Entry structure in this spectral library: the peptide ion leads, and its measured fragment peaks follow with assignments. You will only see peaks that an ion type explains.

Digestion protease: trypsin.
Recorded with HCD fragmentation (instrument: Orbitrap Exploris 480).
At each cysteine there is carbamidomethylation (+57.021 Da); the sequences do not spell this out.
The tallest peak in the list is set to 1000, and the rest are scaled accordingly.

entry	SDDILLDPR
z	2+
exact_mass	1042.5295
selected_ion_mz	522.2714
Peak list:
- 175.07/72 [a2]
- 175.12/401 [y1]
- 203.07/118 [b2]
- 272.17/1000 [y2]
- 318.09/415 [b3]
- 387.20/38 [y3]
- 403.18/67 [a4]
- 431.17/80 [b4]
- 544.25/31 [b5]
- 613.37/248 [y5]
- 726.44/67 [y6]
- 841.47/102 [y7]
Confidence: very strong

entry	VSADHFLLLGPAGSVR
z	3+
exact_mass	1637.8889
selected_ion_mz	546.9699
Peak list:
- 110.07/48 [imm(H)]
- 120.08/116 [imm(F)]
- 127.09/210 [GP-CO internal]
- 155.08/186 [GP internal]
- 159.11/55 [a2]
- 169.10/73 [b2-H2O]
- 171.11/33 [LG internal]
- 175.12/93 [y1]
- 187.11/74 [b2]
- 199.18/84 [LL-CO internal]
- 226.12/82 [GPA internal]
- 227.18/44 [LL internal]
- 293.67/317 [y6 2+]
- 322.18/108 [y7 2+]
- 361.22/39 [y3]
- 418.24/452 [y4]
- 471.20/22 [ADHF internal]
- 489.28/496 [y5]
- 510.23/51 [b5]
- 586.33/697 [y6]
- 629.31/46 [a6]
- 643.35/1000 [y7]
- 657.30/170 [b6]
- 742.38/51 [a7]
- 752.38/43 [b7-H2O]
- 756.43/227 [y8]
- 770.38/449 [b7]
- 855.48/66 [a8]
- 865.46/43 [b8-H2O]
- 869.52/73 [y9]
- 883.47/471 [b8]
- 996.56/87 [b9]
- 1053.57/124 [b10]
Confidence: very strong